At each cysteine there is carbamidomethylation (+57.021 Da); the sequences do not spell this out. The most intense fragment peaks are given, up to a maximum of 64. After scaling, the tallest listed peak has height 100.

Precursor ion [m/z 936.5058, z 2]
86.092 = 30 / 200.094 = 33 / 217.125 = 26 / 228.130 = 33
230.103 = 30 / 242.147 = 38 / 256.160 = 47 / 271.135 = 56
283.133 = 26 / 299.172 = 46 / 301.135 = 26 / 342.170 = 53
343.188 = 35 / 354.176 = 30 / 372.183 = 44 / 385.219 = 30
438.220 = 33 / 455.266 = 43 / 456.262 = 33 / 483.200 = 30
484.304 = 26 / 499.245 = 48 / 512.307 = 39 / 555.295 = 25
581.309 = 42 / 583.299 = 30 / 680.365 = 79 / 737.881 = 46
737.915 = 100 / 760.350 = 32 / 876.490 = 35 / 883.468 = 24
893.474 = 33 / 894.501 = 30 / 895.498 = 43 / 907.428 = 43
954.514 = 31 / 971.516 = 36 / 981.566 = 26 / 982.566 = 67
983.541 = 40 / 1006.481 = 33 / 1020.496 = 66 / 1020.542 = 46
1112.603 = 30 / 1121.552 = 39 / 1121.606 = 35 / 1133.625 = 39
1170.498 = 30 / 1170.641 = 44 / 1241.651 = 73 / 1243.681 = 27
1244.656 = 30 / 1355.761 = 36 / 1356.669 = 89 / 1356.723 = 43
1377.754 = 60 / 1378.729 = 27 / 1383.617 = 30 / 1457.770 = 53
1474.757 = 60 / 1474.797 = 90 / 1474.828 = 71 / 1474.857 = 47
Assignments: 583.299 = y5, 680.365 = y6, 737.915 = y14²⁺, 876.490 = y8, 1020.542 = y10, 1133.625 = y11, 1377.754 = y13, 1457.770 = y14-NH3, 1474.797 = y14
Interpretation: VGVAAPPFLGSPVPFGGFR
Chance of being right: 90%
Other possibilities: n/a
Molecular formula: C91H134N22O21
Monoisotopic mass: 1871.0094 Da
Backbone bonds with an ion: 7 of 18
Source protein: Pygopus homolog 2 (PYGO2, Q9BRQ0)
Location: 87-105
Taxon: Homo sapiens
Neutral mass: 1870.997 Da
Residues whose order the peaks leave open: V1-A5, P7-F8, G10-S11, P12-V13, F15-R19

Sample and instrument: The sample was sourced from Homo sapiens. Recorded for this sample: strain: 414C2 induced pluripotent stem cell line; material: cells. The digest was prepared with trypsin. Source instrument: TripleTOF 5600.